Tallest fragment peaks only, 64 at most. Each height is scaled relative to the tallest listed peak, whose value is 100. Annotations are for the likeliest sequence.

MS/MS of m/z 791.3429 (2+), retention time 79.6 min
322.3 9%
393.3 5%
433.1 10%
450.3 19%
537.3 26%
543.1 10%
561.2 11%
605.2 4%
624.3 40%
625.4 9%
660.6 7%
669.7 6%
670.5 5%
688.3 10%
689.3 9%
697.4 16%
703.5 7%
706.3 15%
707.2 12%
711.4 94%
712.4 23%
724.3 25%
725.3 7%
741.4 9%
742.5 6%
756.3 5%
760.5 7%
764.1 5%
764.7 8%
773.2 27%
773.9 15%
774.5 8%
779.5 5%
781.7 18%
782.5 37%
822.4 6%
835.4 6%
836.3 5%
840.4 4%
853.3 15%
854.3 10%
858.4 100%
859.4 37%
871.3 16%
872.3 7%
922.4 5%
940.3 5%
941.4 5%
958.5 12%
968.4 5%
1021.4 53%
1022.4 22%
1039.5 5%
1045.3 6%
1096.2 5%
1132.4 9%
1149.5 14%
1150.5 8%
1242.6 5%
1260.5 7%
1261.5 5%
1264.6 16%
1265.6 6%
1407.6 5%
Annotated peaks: y2 (322.3); y3 (393.3); b4 (433.1); y4 (450.3); y5 (537.3); b5-H2O (543.1); b5 (561.2); y6 (624.3); y6 13C (625.4); y12-H2O++ (688.3); y12++ (697.4); b6-H2O (706.3); y7 (711.4); y7 13C (712.4); b6 (724.3); b6 13C (725.3); precursor-H2O++ (782.5); y8-H2O (840.4); b7-H2O (853.3); y8 (858.4); y8 13C (859.4); b7 (871.3); b7 13C (872.3); b8-H2O (940.3); b8-NH3 (941.4); b8 (958.5); y9 (1021.4); y9 13C (1022.4); b9 (1045.3); b10 (1132.4); y10 (1149.5); y10 13C (1150.5); b12-H2O (1242.6); b12 (1260.5); b12 13C (1261.5); y11 (1264.6); y11 13C (1265.6); b13 (1407.6)
Candidate: TSEDQYFSSSGAFR [firm]
PTMs: none
Theoretical neutral mass: 1580.6743 Da
Precursor error: -1.9 ppm
Intensity explained: 77%
Bonds covered: 12 of 13
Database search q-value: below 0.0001
Stretches of unproven order: T1-S2

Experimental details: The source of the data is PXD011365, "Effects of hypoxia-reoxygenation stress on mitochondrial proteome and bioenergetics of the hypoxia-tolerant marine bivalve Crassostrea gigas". The sample comes from Magallana gigas. Enzyme used for proteolysis: trypsin. Fragmented by CID. MS2 resolution: low (0.5 m/z tolerance).